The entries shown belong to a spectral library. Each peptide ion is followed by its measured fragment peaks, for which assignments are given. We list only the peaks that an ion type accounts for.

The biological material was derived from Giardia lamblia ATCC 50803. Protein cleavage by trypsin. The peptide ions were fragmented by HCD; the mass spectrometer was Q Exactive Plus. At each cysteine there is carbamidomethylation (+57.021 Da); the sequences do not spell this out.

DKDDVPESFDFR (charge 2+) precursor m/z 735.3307
102.055 1 immonium E
120.081 4 immonium F
175.119 6 y1
226.118 16 b2-18
227.102 3 b2-17
244.129 10 b2
305.160 1 y2-17
322.187 42 y2
330.130 3 internal DDV
341.146 6 b3-18
359.155 13 b3
413.205 1 internal VPES
456.171 5 b4-18
458.225 4 internal KDDV
474.183 18 b4
545.256 14 a5
555.240 4 b5-18
556.228 2 b5-17
573.251 17 b5
576.229 4 internal PESFD
671.312 7 y5
677.817 2 y11^2
726.323 2 p-18^2
800.351 3 y6
879.396 2 y7-18
880.379 2 y7-17
897.409 100 y7
996.477 11 y8
1111.503 9 y9
1148.471 3 b10
1226.532 16 y10
Conf.: 99%

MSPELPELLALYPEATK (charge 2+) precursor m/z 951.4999
136.076 24 immonium Y
147.112 6 y1
340.187 64 internal PEL
427.220 7 internal SPEL
445.177 22 b4
524.312 8 internal PELLA
540.249 5 b5-18
545.300 46 y5
558.260 20 b5
637.395 7 internal PELLAL
708.360 28 y6
821.448 7 y7
892.490 19 y8
1005.565 12 y9
1118.635 7 y10
1344.742 100 y12
1457.822 6 y13
Conf.: 99%